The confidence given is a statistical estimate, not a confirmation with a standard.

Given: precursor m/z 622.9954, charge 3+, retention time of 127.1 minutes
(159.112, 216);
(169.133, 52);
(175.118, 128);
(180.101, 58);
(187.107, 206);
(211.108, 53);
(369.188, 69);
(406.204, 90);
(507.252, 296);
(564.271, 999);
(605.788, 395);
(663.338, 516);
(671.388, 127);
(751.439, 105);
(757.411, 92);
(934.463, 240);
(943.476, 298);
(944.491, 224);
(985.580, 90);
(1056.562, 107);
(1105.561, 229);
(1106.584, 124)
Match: AKGFPVAYVGDVVGTGSSR
Estimated probability: 90%
Modifications: none; Formula: C83H131N23O26; Bonds covered: 8 of 18; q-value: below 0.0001; Protein: Aconitate hydratase B (acnB, Q9I2V5); Location: 228-246; Protein's organism: Pseudomonas aeruginosa; Order not shown by the fragments: A1-A7, Y8-V9, G10-D11, G16-S18
Identified fragments:
- y_1, 175.118
- y_4, 406.204
- y_5, 507.252
- y_6, 564.271
- y_7, 663.338
- y_10, 934.463
- b_7, 671.388
- b_11, 1105.561

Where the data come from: Species: Pseudomonas aeruginosa PAO1. Recorded for this sample: material: cells; medium: M9 minimal medium; time: 16 h (mid-log phase). The digesting enzyme was trypsin. For these measurements the instrument was Q Exactive.